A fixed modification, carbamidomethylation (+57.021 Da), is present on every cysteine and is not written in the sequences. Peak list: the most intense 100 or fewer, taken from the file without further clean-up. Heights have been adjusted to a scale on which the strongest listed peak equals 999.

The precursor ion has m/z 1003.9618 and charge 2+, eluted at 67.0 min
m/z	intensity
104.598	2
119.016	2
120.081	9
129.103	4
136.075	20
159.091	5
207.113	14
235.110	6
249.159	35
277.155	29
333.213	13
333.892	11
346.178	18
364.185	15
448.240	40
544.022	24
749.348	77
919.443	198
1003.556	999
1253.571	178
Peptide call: IYSFNEGNYGLWDDSVK
Estimated probability: 90%
Monoisotopic mass: 2005.9058 Da
Precursor mass error: +1.6 ppm
Intensity explained: 38%
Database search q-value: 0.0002
Protein match: fructose-bisphosphatase (CHLRE_12g510650v5, A8IKQ0)
Organism: Chlamydomonas reinhardtii
Precursor neutral mass: 2005.909 Da
Interpreted peaks: y3 333.213 | y4 448.240 | y6 749.348 | y8 919.443 | y11 1253.571 | b2 277.155 | b3 364.185 | y1-H2O 129.103 | b3-H2O 346.178 | a2 249.159 | immonium F 120.081 | immonium Y 136.075 | immonium W 159.091

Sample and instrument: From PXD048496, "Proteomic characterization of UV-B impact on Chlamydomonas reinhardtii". Material from Chlamydomonas reinhardtii was analysed. The digesting enzyme was trypsin. Source instrument: Q Exactive HF.